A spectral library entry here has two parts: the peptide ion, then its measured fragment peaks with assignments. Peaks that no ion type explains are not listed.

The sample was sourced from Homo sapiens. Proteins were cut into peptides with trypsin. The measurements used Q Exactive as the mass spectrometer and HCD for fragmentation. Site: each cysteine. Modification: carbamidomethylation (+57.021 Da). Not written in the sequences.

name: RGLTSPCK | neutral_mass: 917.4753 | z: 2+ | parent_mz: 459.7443
(70.066,100%) (imm(P))|(129.102,92%) (y1-H2O)|(84.081,62%) (imm(K-NH3))|(515.293,52%) (b5)|(147.112,46%) (y1)|(130.086,34%) (y1-NH3)
(86.097,34%) (imm(L/I))|(497.283,18%) (b5-H2O)|(487.298,16%) (a5)|(307.141,13%) (y2)|(404.195,12%) (y3)|(258.090,11%) (internal-PC)
(143.117,10%) (internal-GL-CO)|(230.095,10%) (internal-PC-CO)|(410.252,6%) (b4-H2O)|(744.377,6%) (a7)|(133.043,3%) (imm(C(cam)))|(101.108,3%) (imm(K))
(289.132,3%) (y2-H2O)|(428.260,2%) (b4)|(171.113,2%) (internal-GL)|(74.061,2%) (imm(T))|(772.375,2%) (b7)
$$$$
Conf.: high, 95%

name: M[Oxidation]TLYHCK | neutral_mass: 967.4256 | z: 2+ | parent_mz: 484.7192
(136.076,100%) (imm(Y))|(110.072,86%) (imm(H))|(84.081,73%) (imm(K-NH3))|(307.142,70%) (y2)|(129.102,66%) (y1-H2O)|(86.097,57%) (imm(L/I))
(607.262,33%) (y4)|(147.113,30%) (y1)|(74.061,30%) (imm(T))|(444.202,26%) (y3)|(249.090,26%) (b2)|(130.086,24%) (y1-NH3)
(301.128,21%) (internal-YH)|(298.097,21%) (internal-HC)|(414.213,13%) (internal-LYH)|(221.095,12%) (a2)|(273.133,11%) (internal-YH-CO)|(362.173,10%) (b3)
(133.043,10%) (imm(C(cam)))|(461.160,10%) (internal-YHC)|(304.135,9%) (y4^2+)|(720.349,6%) (y5)|(402.197,5%) (y6-H2O^2+)|(185.092,5%) (b2-CH4SO)
(289.132,5%) (y2-H2O)|(290.118,4%) (y2-NH3)
$$$$
Conf.: very high, 99%

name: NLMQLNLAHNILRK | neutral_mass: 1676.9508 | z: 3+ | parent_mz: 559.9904
(200.139,100%) (a2)|(851.519,45%) (y7)|(780.482,44%) (y6)|(228.134,34%) (b2)|(260.106,27%) (internal-MQ)|(1078.646,26%) (y9)
(643.425,24%) (y5)|(652.388,19%) (y11-NH3^2+ iso1)|(1191.730,18%) (y10)|(651.887,14%) (y11-NH3^2+)|(964.605,14%) (y8)|(725.913,10%) (y12^2+)
(596.368,9%) (y10^2+)|(129.102,9%) (y1-H2O)|(373.188,9%) (internal-LMQ)|(147.113,8%) (y1)|(359.173,8%) (b3)|(539.828,8%) (y9^2+)
(529.380,8%) (y4)|(763.461,6%) (y6-NH3)|(416.297,6%) (y3)|(130.086,6%) (y1-NH3)|(626.403,6%) (y5-NH3)|(390.743,6%) (y6^2+)
(1061.617,5%) (y9-NH3)|(341.218,5%) (internal-LNL)|(660.396,5%) (y11^2+)|(436.229,5%) (internal-NLAH)|(356.193,5%) (internal-QLN)|(426.266,5%) (y7^2+)
$$$$
Conf.: very high, 99%

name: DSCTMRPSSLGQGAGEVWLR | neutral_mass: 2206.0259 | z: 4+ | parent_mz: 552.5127
(759.413,100%) (y6)|(474.282,86%) (y3)|(573.351,74%) (y4)|(175.119,45%) (y1)|(751.284,42%) (b6)|(1022.400,30%) (b9)
(887.472,30%) (y8)|(288.203,28%) (y2)|(229.130,27%) (y3-NH3^2+)|(187.071,26%) (internal-GE)|(286.152,26%) (internal-VW)|(175.071,24%) (a2)
(1107.492,24%) (a10)|(1192.511,24%) (b11)|(1135.491,22%) (b10)|(345.085,22%) (b3-H2O)|(186.087,20%) (internal-GQ)|(702.393,19%) (y5)
(830.447,18%) (y7)|(570.291,18%) (internal-PSSLGQ)|(1004.388,18%) (b9-H2O)|(159.091,15%) (imm(W))|(689.291,14%) (b13^2+)|(271.175,13%) (y2-NH3)
(203.066,12%) (b2)|(994.413,11%) (a9)|(457.256,11%) (y3-NH3)|(1320.566,9%) (b12)|(243.108,9%) (internal-GQG)|(741.406,9%) (y6-H2O)
(169.061,9%) (internal-GE-H2O)|(158.093,8%) (y1-NH3)|(173.128,8%) (internal-SL-CO)|(201.123,8%) (internal-SL)
$$$$
Conf.: very high, 99%